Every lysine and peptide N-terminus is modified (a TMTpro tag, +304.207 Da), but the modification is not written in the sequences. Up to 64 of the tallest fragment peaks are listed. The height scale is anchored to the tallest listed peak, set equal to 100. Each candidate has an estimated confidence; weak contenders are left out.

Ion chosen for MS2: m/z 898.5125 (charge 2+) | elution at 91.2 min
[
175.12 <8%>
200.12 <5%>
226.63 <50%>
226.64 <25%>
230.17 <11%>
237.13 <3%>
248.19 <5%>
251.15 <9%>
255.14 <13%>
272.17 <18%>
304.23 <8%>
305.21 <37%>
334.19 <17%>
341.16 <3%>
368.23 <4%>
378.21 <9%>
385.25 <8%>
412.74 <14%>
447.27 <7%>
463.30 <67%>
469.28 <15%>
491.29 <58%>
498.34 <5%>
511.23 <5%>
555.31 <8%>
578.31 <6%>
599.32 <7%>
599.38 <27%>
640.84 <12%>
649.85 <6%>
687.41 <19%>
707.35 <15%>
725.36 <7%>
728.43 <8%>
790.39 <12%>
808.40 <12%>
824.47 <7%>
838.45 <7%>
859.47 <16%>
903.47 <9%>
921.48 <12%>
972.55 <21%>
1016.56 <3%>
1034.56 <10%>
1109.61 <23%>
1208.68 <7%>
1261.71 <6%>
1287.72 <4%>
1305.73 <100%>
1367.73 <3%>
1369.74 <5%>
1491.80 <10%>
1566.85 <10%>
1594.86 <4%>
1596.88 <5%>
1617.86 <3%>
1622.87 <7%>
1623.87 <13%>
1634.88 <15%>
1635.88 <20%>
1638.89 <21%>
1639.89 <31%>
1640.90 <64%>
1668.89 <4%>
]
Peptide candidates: {"WPVHLMETLLPR": "very high"}
Modified residues: only the fixed ones; Chemical formula: C78[13C]7H135N19[15N]2O19S; Mass error: -1.9 ppm; Matched intensity: 56%; Source protein: Glycogen phosphorylase, muscle form (Pygm, Q9WUB3); Residues: 388-399; Species: Mus musculus; Measured neutral mass: 1795.010 Da; Order not fixed by the main ion series: none
Fragment assignments:
[
175.12 <8%> [y1+]
200.12 <5%> [?]
226.63 <50%> [?]
226.64 <25%> [?]
230.17 <11%> [?]
237.13 <3%> [int(VH)]
248.19 <5%> [?]
251.15 <9%> [int(HL)]
255.14 <13%> [y2-NH3+]
272.17 <18%> [y2+]
304.23 <8%> [?]
305.21 <37%> [cleaved tag]
334.19 <17%> [int(PVH)]
341.16 <3%> [?]
368.23 <4%> [y3-NH3+]
378.21 <9%> [?]
385.25 <8%> [y3+]
412.74 <14%> [?]
447.27 <7%> [int(PVHL)]
463.30 <67%> [a1+]
469.28 <15%> [?]
491.29 <58%> [b1+]
498.34 <5%> [y4+]
511.23 <5%> [int(HLME)]
555.31 <8%> [y9++]
578.31 <6%> [int(PVHLM)]
599.32 <7%> [b7++]
599.38 <27%> [y5+]
640.84 <12%> [b8-H2O++]
649.85 <6%> [b8++]
687.41 <19%> [b3+]
707.35 <15%> [int(PVHLME)]
725.36 <7%> [?]
728.43 <8%> [y6+]
790.39 <12%> [?]
808.40 <12%> [?]
824.47 <7%> [b4+]
838.45 <7%> [?]
859.47 <16%> [y7+]
903.47 <9%> [?]
921.48 <12%> [?]
972.55 <21%> [y8+]
1016.56 <3%> [?]
1034.56 <10%> [?]
1109.61 <23%> [y9+]
1208.68 <7%> [y10+]
1261.71 <6%> [?]
1287.72 <4%> [y11-H2O+]
1305.73 <100%> [y11+]
1367.73 <3%> [?]
1369.74 <5%> [?]
1491.80 <10%> [?]
1566.85 <10%> [?]
1594.86 <4%> [?]
1596.88 <5%> [?]
1617.86 <3%> [?]
1622.87 <7%> [?]
1623.87 <13%> [?]
1634.88 <15%> [?]
1635.88 <20%> [?]
1638.89 <21%> [?]
1639.89 <31%> [?]
1640.90 <64%> [?]
1668.89 <4%> [?]
]

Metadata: Source organism: Mus musculus. The study examines how protein solubility changes in mouse soleus muscle during aging, profiling soluble and insoluble (insolubilome) protein fractions. Samples were multiplexed with 18-plex TMT, so each run holds a mix of conditions; the runs are basic pH reverse phase fractions of one TMT mix. Sample details: run type: fraction series; material: soleus muscle; fraction: 54. Peptides were produced with trypsin as the protease. Setup: Orbitrap Exploris 480, HCD.